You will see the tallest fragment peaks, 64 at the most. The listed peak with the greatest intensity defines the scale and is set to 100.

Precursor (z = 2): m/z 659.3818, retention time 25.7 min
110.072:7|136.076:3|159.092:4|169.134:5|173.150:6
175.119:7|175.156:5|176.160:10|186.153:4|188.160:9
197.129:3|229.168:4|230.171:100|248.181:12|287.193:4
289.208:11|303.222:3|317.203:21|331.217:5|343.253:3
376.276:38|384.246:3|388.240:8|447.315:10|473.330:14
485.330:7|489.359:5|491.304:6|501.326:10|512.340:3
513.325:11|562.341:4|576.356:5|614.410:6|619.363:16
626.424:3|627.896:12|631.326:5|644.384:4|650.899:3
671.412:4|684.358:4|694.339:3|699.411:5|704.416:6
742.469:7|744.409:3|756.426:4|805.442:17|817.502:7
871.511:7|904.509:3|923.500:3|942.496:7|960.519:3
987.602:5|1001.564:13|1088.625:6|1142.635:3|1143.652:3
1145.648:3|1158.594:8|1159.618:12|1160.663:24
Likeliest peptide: (+229.16)-SPVWGADK(+229.16) [firm]
Calculated monoisotopic mass: 1316.7494 Da
Bond coverage: 7 of 7
From protein: Core histone macro-H2A.1 (MACROH2A1, O75367)
Taxon: Homo sapiens
Cleavage: one end was not made by the enzyme
Order not shown by the fragments: none
Assigned peaks:
110.072:7 <unknown>|136.076:3 <unknown>|159.092:4 <immonium W>|169.134:5 <unknown>|173.150:6 <unknown>
175.119:7 <unknown>|175.156:5 <unknown>|176.160:10 <unknown>|186.153:4 <unknown>|188.160:9 <unknown>
197.129:3 <unknown>|229.168:4 <unknown>|230.171:100 <intact tag>|248.181:12 <unknown>|287.193:4 <unknown>
289.208:11 <a1>|303.222:3 <unknown>|317.203:21 <b1>|331.217:5 <unknown>|343.253:3 <unknown>
376.276:38 <y1>|384.246:3 <unknown>|388.240:8 <unknown>|447.315:10 <unknown>|473.330:14 <unknown>
485.330:7 <a3>|489.359:5 <unknown>|491.304:6 <y2>|501.326:10 <unknown>|512.340:3 <unknown>
513.325:11 <b3>|562.341:4 <y3>|576.356:5 <unknown>|614.410:6 <unknown>|619.363:16 <y4>
626.424:3 <unknown>|627.896:12 <unknown>|631.326:5 <unknown>|644.384:4 <unknown>|650.899:3 <unknown>
671.412:4 <a4>|684.358:4 <unknown>|694.339:3 <unknown>|699.411:5 <b4>|704.416:6 <unknown>
742.469:7 <unknown>|744.409:3 <unknown>|756.426:4 <b5>|805.442:17 <y5>|817.502:7 <unknown>
871.511:7 <unknown>|904.509:3 <y6>|923.500:3 <unknown>|942.496:7 <b7>|960.519:3 <unknown>
987.602:5 <unknown>|1001.564:13 <y7>|1088.625:6 <unknown>|1142.635:3 <unknown>|1143.652:3 <unknown>
1145.648:3 <unknown>|1158.594:8 <unknown>|1159.618:12 <unknown>|1160.663:24 <unknown>

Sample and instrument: Biological source: Homo sapiens. Conditions of this sample: run type: fraction series; material: synovial tissue; mixed groups: rheumatoid arthritis pools and osteoarthritis pools; extract: high pH reversed-phase peptide fraction. Enzyme: trypsin. Spectra from Q Exactive, fragmentation method HCD.